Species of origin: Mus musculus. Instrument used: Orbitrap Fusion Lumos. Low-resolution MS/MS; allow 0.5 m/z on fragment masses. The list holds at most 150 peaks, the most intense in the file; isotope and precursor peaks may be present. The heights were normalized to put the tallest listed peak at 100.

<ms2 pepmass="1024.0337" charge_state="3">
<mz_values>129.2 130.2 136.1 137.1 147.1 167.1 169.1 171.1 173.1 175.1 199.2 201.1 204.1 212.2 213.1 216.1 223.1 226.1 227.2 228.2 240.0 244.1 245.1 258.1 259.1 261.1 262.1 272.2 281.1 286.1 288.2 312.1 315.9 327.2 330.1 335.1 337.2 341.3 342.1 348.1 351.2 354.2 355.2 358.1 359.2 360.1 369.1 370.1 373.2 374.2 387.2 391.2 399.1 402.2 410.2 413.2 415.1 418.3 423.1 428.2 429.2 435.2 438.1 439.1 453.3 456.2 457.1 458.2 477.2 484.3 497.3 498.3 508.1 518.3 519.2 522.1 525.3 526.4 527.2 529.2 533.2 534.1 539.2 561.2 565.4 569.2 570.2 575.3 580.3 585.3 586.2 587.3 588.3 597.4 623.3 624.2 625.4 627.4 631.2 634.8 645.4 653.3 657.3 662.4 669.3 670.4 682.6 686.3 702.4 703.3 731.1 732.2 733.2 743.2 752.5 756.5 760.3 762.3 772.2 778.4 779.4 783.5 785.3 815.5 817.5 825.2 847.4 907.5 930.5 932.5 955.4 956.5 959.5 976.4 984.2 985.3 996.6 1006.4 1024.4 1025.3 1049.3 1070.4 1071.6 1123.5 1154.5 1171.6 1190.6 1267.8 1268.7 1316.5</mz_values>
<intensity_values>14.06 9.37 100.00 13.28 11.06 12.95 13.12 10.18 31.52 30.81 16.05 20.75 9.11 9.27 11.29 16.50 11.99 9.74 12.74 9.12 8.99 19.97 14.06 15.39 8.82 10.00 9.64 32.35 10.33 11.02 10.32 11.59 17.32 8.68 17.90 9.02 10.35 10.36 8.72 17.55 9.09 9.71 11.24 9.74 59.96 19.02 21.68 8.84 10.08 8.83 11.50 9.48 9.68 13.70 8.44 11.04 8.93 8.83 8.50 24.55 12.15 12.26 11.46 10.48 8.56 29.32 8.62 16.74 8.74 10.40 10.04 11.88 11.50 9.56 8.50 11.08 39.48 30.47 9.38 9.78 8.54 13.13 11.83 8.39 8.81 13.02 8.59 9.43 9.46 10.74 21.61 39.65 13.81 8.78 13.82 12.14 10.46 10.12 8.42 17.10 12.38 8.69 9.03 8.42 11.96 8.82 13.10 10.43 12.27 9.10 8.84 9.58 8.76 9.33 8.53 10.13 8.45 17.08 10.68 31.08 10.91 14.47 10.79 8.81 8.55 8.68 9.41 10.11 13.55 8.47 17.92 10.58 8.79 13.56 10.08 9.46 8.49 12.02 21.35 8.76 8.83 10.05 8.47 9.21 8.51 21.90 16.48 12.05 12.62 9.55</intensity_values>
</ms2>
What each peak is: -
Match: unassigned